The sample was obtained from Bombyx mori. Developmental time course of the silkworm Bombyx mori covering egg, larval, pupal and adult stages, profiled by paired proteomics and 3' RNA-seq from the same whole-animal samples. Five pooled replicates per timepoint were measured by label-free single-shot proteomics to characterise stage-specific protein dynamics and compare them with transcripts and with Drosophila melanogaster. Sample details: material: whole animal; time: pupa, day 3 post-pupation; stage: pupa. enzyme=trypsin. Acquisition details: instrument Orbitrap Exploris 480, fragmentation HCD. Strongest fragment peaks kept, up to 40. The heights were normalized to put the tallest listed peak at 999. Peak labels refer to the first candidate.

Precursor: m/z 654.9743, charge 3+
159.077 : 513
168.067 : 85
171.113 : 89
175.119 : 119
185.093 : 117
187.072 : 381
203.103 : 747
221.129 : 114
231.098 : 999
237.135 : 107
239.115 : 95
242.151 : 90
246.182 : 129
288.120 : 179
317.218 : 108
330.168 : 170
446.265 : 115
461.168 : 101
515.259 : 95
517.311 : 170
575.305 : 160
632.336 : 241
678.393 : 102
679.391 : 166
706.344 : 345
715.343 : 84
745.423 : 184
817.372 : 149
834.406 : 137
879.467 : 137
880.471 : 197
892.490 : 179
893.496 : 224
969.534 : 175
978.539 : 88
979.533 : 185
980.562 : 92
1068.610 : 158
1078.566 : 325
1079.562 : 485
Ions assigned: 246.18: y2, 317.22: y3, 446.27: y4, 575.31: y5, 706.34: y6, 834.41: y7, 715.34: y12(2+), 187.07: b2, 288.12: b3, 817.37: y7-17, 159.08: a2, 461.17: int. MEEA
Best candidate: GETFVHTN[Deamidated]ELQMEEAVK (0.90)
Theoretical neutral mass: 1961.9041 Da | Error: -1.5 ppm | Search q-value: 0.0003 | Observed mass: 1961.901 Da